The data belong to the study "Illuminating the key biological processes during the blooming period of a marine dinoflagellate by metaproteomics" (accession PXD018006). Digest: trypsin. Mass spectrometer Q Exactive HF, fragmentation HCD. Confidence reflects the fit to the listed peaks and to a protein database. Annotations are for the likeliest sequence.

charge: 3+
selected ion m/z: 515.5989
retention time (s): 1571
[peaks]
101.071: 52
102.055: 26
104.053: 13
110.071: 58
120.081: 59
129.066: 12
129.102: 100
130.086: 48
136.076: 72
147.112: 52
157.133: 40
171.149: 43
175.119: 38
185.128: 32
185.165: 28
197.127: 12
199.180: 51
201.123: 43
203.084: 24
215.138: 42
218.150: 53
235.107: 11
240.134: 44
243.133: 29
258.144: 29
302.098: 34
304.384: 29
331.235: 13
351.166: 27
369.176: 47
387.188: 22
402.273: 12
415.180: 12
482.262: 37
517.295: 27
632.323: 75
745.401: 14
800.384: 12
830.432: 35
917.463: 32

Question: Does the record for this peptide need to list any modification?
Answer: No.

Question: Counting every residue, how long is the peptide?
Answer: Peptide length = 14 residues.

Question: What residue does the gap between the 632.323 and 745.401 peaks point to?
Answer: The separation is 113.078, consistent with leucine or isoleucine (L/I) at residue mass 113.084.

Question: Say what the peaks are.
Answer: y1 147.112; y2 218.150; y3 331.235; y4 402.273; y5 517.295; y6 632.323; y7 745.401; y9 917.463; b2 258.144; b3 387.188; b7 800.384; y1-H2O 129.102; y1-NH3 130.086; y2-NH3 201.123; b2-H2O 240.134; b3-H2O 369.176; b4-H2O 482.262; a1 102.055; int. AI-CO 157.133; int. AI 185.128; int. EI-CO 215.138; int. EI 243.133; int. DDA 302.098; int. IDDA 415.180; imm(Q) 101.071

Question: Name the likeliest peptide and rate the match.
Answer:
- EKEIQGDIDDAIAK [confident, 99%]

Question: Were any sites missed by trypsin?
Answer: The peptide has 1, after K2.

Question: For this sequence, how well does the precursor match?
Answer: The calculated value is m/z 515.5983, and the resulting error is +1.2 ppm.

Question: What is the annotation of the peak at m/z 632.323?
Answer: The annotation at m/z 632.323 is y6, which stands for the last 6 residues (DDAIAK), charge 1+.

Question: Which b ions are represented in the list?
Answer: b2, b3 and b7.